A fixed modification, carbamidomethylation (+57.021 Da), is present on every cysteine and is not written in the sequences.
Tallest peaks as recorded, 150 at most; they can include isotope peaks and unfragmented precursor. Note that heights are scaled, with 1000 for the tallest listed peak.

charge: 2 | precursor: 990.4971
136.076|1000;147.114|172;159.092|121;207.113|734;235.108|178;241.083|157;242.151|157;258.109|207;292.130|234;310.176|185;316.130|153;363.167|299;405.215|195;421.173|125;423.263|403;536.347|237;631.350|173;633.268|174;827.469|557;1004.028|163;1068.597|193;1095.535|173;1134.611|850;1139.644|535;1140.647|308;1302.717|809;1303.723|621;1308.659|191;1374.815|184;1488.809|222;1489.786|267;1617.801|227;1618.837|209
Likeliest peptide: AYQEWYAQIYQILYK
Confidence in the match: confident
Close rivals: none found
Molecular formula: C97H134N20O25 | Theoretical neutral mass: 1978.9829 Da | Backbone bonds with an ion: 11 of 14 | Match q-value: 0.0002 | Measured neutral mass: 1978.980 Da | Stretches of unproven order: A1-Y2, Q8-I9, Y10-Q11
Fragment assignments: 136.076 is Imm-Y | 147.114 is y1 | 159.092 is Imm-W | 207.113 is a2 | 235.108 is b2 | 242.151 is internal QI | 258.109 is internal QE | 292.130 is internal YQ | 310.176 is y2 | 316.130 is internal EW | 363.167 is b3 | 405.215 is internal QIY | 421.173 is internal YQE | 423.263 is y3 | 536.347 is y4 | 827.469 is y6 | 1068.597 is y8 | 1139.644 is y9 | 1140.647 is y9 M+1 | 1302.717 is y10 | 1303.723 is y10 M+1 | 1488.809 is y11

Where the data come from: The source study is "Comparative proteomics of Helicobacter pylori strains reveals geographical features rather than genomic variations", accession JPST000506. Conditions of this sample: organism: Helicobacter pylori. Digestion of the proteins employed trypsin.